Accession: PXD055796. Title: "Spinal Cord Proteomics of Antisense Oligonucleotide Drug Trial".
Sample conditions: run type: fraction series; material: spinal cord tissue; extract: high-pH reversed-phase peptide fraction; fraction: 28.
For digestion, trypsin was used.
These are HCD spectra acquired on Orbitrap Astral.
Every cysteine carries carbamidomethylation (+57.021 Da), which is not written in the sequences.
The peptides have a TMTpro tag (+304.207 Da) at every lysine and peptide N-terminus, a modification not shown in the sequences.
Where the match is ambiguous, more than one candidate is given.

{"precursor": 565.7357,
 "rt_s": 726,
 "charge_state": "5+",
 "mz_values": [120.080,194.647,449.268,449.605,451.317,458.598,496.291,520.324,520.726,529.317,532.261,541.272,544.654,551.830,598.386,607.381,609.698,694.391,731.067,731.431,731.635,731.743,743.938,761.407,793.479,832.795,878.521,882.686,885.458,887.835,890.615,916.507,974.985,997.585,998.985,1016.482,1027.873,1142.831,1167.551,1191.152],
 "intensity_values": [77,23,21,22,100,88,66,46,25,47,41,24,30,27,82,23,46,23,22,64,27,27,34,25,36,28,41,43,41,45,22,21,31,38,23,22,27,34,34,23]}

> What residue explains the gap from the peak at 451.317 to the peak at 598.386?
The residue mass of phenylalanine (F) is 147.068, which matches the gap of 147.069.

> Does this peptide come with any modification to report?
None.

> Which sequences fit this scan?
KIPHECLVIGALESAFK 0.99

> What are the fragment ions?
imm F (120.080); y1 (451.317); b6+++ (458.598); b7+++ (496.291); b8+++ (529.317); y2 (598.386); b5++ (607.381); b11+++ (609.698); b7++ (743.938); b8++ (793.479); b10++ (878.521)

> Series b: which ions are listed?
b5, b6, b7, b8, b10 and b11.

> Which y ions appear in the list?
y1 and y2.

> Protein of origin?
Protein phosphatase 1H (PPM1H, Q9ULR3), residues 234 to 250.